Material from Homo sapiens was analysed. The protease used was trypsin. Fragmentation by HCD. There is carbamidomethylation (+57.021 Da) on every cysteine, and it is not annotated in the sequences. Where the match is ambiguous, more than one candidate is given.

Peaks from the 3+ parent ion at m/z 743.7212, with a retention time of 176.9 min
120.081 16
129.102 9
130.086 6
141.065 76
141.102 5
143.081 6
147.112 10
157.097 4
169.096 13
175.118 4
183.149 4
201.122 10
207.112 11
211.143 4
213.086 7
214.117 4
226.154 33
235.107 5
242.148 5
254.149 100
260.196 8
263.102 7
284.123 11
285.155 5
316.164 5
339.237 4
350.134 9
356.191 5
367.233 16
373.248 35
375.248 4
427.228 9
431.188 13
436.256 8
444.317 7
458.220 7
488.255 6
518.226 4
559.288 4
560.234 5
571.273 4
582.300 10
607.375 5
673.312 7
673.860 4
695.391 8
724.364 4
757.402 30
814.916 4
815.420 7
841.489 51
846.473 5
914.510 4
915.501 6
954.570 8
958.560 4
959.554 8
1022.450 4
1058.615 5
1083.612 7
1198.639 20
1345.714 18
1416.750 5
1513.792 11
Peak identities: 147.112: y1 | 260.196: y2 | 444.317: y4 | 607.375: y5 | 841.489: y7 | 954.570: y8 | 1083.612: y9 | 1198.639: y10 | 1345.714: y11 | 1416.750: y12 | 1513.792: y13 | 757.402: y13++ | 814.916: y14++ | 141.065: b1 | 254.149: b2 | 367.233: b3 | 129.102: y1-H2O | 130.086: y1-NH3 | 436.256: b4-H2O | 226.154: a2 | 339.237: a3 | 141.102: PA-CO internal | 169.096: PA internal | 183.149: LP-CO internal | 201.122: LS internal | 207.112: SF-CO internal | 211.143: LP internal | 213.086: DP internal | 235.107: SF internal | 263.102: FD internal | 284.123: DPA internal | 316.164: PAF internal | 350.134: SFD internal | 431.188: FDPA internal | 560.234: PAFDE internal | 582.300: PHYAL internal | 673.312: PAFDEL internal | 120.081: F immonium | 815.420: y14++ iso1
Candidate peptides:
1. [Carbamyl]-PLLSFDPAFDELPHYALLK	almost certain, 99%
Elemental formula: C107H157N23O29; Calculated monoisotopic mass: 2228.1518 Da; Precursor mass error: -4.5 ppm; Intensity explained: 79%; Species: Homo sapiens; Neutral mass: 2228.142 Da; Residues whose order the peaks leave open: S4-F5, P13-H14, A16-L17